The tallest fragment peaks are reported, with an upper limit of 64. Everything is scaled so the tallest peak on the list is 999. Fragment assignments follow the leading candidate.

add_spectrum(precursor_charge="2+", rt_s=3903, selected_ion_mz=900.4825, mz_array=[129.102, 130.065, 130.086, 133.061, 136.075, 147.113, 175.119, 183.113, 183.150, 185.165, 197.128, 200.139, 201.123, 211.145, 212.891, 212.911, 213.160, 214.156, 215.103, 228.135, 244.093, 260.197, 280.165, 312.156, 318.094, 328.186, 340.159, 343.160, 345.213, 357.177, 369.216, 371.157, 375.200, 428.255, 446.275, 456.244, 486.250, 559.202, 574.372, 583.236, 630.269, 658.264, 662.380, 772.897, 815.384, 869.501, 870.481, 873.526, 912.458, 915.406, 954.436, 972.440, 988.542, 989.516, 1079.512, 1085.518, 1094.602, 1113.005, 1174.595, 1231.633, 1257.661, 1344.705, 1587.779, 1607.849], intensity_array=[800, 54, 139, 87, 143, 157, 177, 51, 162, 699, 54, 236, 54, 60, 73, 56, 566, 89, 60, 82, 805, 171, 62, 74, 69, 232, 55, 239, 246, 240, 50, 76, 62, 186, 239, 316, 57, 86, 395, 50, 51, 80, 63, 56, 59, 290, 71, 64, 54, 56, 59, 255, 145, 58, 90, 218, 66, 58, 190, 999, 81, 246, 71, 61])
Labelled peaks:
| m/z | ion |
|---|---|
| 147.113 | y1+ |
| 260.197 | y2+ |
| 446.275 | y3+ |
| 574.372 | y4+ |
| 873.526 | y7+ |
| 988.542 | y8+ |
| 1174.595 | y10+ |
| 1231.633 | y11+ |
| 1344.705 | y12+ |
| 1587.779 | y14+ |
| 213.160 | b2+ |
| 328.186 | b3+ |
| 456.244 | b4+ |
| 129.102 | y1-H2O+ |
| 130.086 | y1-NH3+ |
| 185.165 | a2+ |
| 215.103 | VD internal |
| 228.135 | IGG internal |
| 244.093 | DQ internal |
| 343.160 | VDQ internal |
| 357.177 | DQI internal |
ID: LVDQIGGEDEAVKWLK 99%
Modifications: none
Chemical formula: C81H130N20O26
Error: +2.2 ppm
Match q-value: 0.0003
Observed mass: 1798.950 Da

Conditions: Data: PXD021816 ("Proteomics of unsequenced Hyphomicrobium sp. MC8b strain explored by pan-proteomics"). The origin of the sample is Hyphomicrobium sp. MC8b. Conditions of this sample: strain: MC8b; material: cells; medium: mineral minimal medium; time: exponential phase; genome: PRJEB40967. Proteins were subjected to digestion with trypsin. Acquired on Q Exactive HF.